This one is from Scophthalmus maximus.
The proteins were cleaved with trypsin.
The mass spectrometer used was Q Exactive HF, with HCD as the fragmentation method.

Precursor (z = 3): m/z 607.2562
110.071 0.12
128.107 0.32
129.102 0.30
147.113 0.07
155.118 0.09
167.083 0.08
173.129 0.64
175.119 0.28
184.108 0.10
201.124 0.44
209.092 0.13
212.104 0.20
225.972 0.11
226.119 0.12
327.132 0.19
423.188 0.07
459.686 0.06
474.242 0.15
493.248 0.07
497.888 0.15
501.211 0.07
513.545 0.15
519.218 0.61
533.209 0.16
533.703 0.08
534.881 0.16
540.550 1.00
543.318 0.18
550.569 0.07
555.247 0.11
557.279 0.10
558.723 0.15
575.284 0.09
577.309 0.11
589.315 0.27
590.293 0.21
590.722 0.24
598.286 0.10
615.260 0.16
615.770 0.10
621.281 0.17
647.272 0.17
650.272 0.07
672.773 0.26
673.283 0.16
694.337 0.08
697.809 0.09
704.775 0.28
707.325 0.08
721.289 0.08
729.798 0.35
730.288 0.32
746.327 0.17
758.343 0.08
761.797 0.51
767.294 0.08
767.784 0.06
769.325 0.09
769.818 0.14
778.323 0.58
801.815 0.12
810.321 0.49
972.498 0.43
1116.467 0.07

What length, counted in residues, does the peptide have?
The peptide has 15 residues.

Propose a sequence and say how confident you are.
VTPNDIDM[+15.9949]C[+57.0215]HM[+15.9949]NNAR, almost certain

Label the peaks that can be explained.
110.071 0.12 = imm H
128.107 0.32 = ?
129.102 0.30 = ?
147.113 0.07 = ?
155.118 0.09 = ?
167.083 0.08 = ?
173.129 0.64 = a2
175.119 0.28 = y1
184.108 0.10 = ?
201.124 0.44 = b2
209.092 0.13 = ?
212.104 0.20 = ?
225.972 0.11 = ?
226.119 0.12 = ?
327.132 0.19 = int PND
423.188 0.07 = ?
459.686 0.06 = y7^2+
474.242 0.15 = y4
493.248 0.07 = ?
497.888 0.15 = ?
501.211 0.07 = ?
513.545 0.15 = ?
519.218 0.61 = ?
533.209 0.16 = y8^2+
533.703 0.08 = ?
534.881 0.16 = ?
540.550 1.00 = y13^3+
543.318 0.18 = ?
550.569 0.07 = ?
555.247 0.11 = ?
557.279 0.10 = y5-64
558.723 0.15 = y9-64^2+
575.284 0.09 = ?
577.309 0.11 = ?
589.315 0.27 = ?
590.293 0.21 = ?
590.722 0.24 = y9^2+
598.286 0.10 = ?
615.260 0.16 = y10-64^2+
615.770 0.10 = ?
621.281 0.17 = y5
647.272 0.17 = y10^2+
650.272 0.07 = ?
672.773 0.26 = y11-64^2+
673.283 0.16 = ?
694.337 0.08 = y6-64
697.809 0.09 = ?
704.775 0.28 = y11^2+
707.325 0.08 = ?
721.289 0.08 = ?
729.798 0.35 = y12-64^2+
730.288 0.32 = ?
746.327 0.17 = ?
758.343 0.08 = y6
761.797 0.51 = y12^2+
767.294 0.08 = ?
767.784 0.06 = ?
769.325 0.09 = ?
769.818 0.14 = ?
778.323 0.58 = y13-64^2+
801.815 0.12 = y13-17^2+
810.321 0.49 = y13^2+
972.498 0.43 = ?
1116.467 0.07 = ?